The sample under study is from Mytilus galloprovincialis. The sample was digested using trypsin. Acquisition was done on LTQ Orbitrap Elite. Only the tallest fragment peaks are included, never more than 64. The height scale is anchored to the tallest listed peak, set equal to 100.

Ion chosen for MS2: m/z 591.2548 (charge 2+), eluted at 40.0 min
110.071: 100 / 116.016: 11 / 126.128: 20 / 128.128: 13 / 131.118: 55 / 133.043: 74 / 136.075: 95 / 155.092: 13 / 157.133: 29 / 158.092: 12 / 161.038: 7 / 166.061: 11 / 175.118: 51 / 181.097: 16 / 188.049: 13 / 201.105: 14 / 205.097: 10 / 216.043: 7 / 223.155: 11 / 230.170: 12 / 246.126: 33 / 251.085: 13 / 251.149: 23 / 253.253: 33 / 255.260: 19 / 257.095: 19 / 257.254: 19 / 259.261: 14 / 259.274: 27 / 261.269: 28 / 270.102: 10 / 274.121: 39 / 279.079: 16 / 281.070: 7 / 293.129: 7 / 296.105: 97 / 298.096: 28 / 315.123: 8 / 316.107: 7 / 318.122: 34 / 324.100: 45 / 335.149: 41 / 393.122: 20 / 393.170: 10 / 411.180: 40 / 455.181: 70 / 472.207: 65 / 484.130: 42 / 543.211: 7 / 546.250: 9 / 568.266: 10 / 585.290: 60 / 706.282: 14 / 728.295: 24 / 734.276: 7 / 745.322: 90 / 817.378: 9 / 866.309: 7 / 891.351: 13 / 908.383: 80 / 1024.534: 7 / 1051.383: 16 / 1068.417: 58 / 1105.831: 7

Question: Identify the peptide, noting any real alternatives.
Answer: IC[+57.0215]YC[+57.0215]LHC[+57.0215]R (0.99)

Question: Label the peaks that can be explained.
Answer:
  110.071 H immonium
  133.043 C(cam) immonium
  136.075 Y immonium
  158.092 y1-NH3
  175.118 y1
  223.155 internal LH-CO
  246.126 a2
  251.149 internal LH
  270.102 internal HC[+57.0215]-CO
  274.121 b2
  296.105 internal C[+57.0215]Y-CO
  298.096 internal HC[+57.0215]
  318.122 y2-NH3
  324.100 internal C[+57.0215]Y
  335.149 y2
  411.180 internal C[+57.0215]LH
  455.181 y3-NH3
  472.207 y3
  484.130 internal C[+57.0215]YC[+57.0215]
  568.266 y4-NH3
  585.290 y4
  728.295 y5-NH3
  745.322 y5
  891.351 y6-NH3
  908.383 y6
  1051.383 y7-NH3
  1068.417 y7

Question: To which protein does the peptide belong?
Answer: Myticin C (mync_MYTGA, A7DWX0), residues 52 to 59; the same sequence is also encoded elsewhere (other genes: 42).

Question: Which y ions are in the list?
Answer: y1, y2, y3, y4, y5, y6 and y7.